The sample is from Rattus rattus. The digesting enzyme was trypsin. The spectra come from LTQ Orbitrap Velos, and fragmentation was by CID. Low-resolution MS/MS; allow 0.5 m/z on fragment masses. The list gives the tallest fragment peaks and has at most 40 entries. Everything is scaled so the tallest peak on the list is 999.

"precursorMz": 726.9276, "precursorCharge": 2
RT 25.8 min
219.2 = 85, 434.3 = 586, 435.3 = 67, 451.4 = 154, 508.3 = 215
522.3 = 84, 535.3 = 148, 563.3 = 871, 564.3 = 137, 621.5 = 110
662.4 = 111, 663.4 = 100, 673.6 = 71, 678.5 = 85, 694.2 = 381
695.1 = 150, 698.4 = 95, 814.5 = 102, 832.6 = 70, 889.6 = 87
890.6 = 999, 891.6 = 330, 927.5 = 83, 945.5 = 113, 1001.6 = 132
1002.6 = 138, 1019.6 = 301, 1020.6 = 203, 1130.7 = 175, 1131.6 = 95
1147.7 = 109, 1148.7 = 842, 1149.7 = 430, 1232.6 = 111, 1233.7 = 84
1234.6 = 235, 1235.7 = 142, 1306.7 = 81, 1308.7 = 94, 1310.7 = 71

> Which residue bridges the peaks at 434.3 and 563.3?
For a gap of 129.0, the match is glutamate (E), with residue mass 129.0.

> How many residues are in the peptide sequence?
A total of 8 residues.

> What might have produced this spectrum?
(+304.21)-EEPATLGK(+304.21)
Match confidence: confident, 99%

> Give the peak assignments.
y6 890.6; b2 563.3; b1 434.3; y6 isotope 891.6; y7 1019.6; y2 508.3; y7 isotope 1020.6; y1 451.4; a2 535.3; b7 or y7-NH3 1002.6; b2 isotope 564.3; y7-H2O 1001.6; b6 945.5; y3 621.5; b5-H2O 814.5; b6-H2O 927.5; b5 832.6; b1 isotope 435.3

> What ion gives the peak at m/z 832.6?
Identity of m/z 832.6: b5 - the first 5 residues (EEPAT), charge 1+.

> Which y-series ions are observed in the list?
y1, y2, y3, y6 and y7.

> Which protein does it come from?
Marker of proliferation Ki-67 (Mki67, A0ABK0LEZ5, Rattus norvegicus), residues 1143 to 1150.

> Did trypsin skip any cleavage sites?
The peptide contains none.